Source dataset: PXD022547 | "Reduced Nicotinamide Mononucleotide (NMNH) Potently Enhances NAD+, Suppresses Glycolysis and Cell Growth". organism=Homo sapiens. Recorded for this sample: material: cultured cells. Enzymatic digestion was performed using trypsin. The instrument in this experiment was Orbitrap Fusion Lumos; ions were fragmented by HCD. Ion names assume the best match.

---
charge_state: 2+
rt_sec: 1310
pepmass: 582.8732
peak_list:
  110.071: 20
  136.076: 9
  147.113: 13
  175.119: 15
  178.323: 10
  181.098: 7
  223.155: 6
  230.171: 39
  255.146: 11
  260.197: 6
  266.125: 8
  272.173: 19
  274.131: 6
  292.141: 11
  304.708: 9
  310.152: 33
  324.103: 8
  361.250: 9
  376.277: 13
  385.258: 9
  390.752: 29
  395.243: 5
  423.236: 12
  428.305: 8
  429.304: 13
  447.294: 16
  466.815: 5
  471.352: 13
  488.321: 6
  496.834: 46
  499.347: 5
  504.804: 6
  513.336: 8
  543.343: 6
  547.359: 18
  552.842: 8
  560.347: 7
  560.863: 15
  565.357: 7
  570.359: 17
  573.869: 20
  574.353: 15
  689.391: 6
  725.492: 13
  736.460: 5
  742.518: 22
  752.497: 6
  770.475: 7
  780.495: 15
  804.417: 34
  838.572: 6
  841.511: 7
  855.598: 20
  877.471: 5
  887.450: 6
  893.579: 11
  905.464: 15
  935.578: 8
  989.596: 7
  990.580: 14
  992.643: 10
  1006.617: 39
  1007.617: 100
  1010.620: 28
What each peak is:
- imm. H, 110.071
- y1, 175.119
- cleaved tag, 230.171
- y2-NH3, 255.146
- y2, 272.173
- b3-H2O, 292.141
- b3, 310.152
- y3, 385.258
- b5²⁺, 390.752
- a4, 395.243
- b4, 423.236
- y5²⁺, 428.305
- b6²⁺, 447.294
- int IK[+229.1629], 471.352
- y6-NH3²⁺, 488.321
- y6²⁺, 496.834
- y7²⁺, 547.359
- parent-H2O²⁺, 573.869
- y4-NH3, 725.492
- y4, 742.518
- a5, 752.497
- b5, 780.495
- y5-NH3, 838.572
- y5, 855.598
- b6, 893.579
Top candidate: ATHIK[+229.1629]LPR
P(correct): 99%
Chemical formula: C50[13C]4H94N15[15N]O12 | Matched intensity: 46% | Backbone bonds with an ion: 7 of 7 | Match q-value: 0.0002 | Source protein: C-1-tetrahydrofolate synthase, cytoplasmic (MTHFD1, P11586) | Location: 67-74 | Measured neutral mass: 1163.732 Da | Order not shown by the fragments: none